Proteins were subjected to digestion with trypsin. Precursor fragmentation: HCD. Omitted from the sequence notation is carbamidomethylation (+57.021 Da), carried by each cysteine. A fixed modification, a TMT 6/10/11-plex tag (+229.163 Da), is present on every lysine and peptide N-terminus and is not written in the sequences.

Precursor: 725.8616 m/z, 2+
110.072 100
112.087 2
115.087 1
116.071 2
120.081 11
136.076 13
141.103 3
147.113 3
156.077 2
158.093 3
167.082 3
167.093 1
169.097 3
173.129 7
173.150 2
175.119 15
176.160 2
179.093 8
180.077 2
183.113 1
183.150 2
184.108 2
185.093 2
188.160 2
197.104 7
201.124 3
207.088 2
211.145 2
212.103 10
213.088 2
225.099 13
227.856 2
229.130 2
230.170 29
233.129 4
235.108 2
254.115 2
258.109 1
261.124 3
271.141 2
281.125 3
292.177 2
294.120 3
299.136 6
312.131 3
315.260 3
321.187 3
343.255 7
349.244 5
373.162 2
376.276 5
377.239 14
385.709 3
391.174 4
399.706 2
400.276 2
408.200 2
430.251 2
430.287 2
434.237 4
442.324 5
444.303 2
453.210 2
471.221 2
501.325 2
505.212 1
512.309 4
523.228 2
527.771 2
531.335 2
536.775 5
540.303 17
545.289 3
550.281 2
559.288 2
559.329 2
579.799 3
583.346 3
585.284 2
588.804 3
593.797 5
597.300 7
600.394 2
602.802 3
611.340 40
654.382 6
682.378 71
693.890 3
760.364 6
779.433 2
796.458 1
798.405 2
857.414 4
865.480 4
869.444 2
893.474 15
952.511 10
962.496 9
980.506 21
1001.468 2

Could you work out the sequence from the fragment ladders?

The neutral mass calculated from the precursor m/z 725.8616 and charge 2+ is 1449.709 Da.

Beginning at a proton (1.007), read the b ions from the N-terminus:
b1 377.239: +376.232 = F with the terminal +229.16
b2 540.303: +163.064 = Y
b3 611.340: +71.037 = A
b4 682.378: +71.038 = A
b5 779.433: +97.055 = P
b6 893.474: +114.041 = N
b7 980.506: +87.032 = S
Going from the last b ion to the whole peptide (MH+ minus water): 452.20 = a stretch of undetermined residues

Combined: FYAAPNS[gap 452.20]. These steps give only the mass of each gap.

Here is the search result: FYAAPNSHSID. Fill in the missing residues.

The gap of 452.20 is HSID, calculated 452.202.
Calculated mass 1449.709 Da; observed 1449.709 Da.

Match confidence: 99%
Peaks accounted for: {"immonium H": 110.072, "immonium F": 120.081, "immonium Y": 136.076, "int AP-28": 141.103, "int AP": 169.097, "int SI-28": 173.129, "int SI-18": 183.113, "int PN-28": 184.108, "int SH-28": 197.104, "int SI": 201.124, "int SH-18": 207.088, "int PN": 212.103, "int SH": 225.099, "whole tag": 230.170, "int YA": 235.108, "int PNS-18": 281.125, "int SHS-18": 294.120, "int PNS": 299.136, "int SHS": 312.131, "a1": 349.244, "b1": 377.239, "y4-18": 453.210, "y4": 471.221, "a2": 512.309, "int PNSHS": 523.228, "b2": 540.303, "b8-18^2": 550.281, "b8^2": 559.288, "a3": 583.346, "b9-18^2": 593.797, "b9^2": 602.802, "b3": 611.340, "a4": 654.382, "b4": 682.378, "b5": 779.433, "a6": 865.480, "b6": 893.474, "a7": 952.511, "b7-18": 962.496, "b7": 980.506}